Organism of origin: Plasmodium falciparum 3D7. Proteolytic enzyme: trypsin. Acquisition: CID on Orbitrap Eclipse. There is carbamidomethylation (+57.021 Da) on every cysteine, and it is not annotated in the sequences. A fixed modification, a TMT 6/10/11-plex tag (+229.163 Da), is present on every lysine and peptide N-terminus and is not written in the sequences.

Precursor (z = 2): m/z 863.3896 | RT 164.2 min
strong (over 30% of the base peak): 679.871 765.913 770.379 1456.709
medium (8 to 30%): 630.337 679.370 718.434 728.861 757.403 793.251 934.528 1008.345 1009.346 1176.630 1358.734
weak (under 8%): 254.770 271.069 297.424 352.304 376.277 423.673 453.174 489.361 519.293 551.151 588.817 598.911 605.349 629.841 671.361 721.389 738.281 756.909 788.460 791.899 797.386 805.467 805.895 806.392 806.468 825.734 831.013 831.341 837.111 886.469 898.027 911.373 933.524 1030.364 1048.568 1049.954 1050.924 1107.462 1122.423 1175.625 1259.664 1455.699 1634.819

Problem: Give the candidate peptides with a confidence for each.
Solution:
  DFLLSQNQT[+79.9663]VT[+79.9663]A (0.99)

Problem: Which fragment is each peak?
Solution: y2+ at 271.069, y4-H3PO4+ at 453.174, y4+ at 551.151, b3+ at 605.349, b4+ at 718.434, y6+ at 793.251, b5+ at 805.467, b6+ at 933.524, y8+ at 1008.345, y8+ isotope at 1009.346, b8+ at 1175.625, b10+ at 1455.699

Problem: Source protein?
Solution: Small ribosomal subunit protein eS12 (RPS12, O97249), residues 130 to 141.

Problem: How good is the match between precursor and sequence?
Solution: Error in ppm: +1.2 (calculated m/z 863.3886).

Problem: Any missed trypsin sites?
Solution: Missed sites: 0.

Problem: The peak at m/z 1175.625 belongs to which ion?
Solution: The signal at m/z 1175.625 corresponds to b8+, namely the first 8 residues (DFLLSQNQ), charge 1+.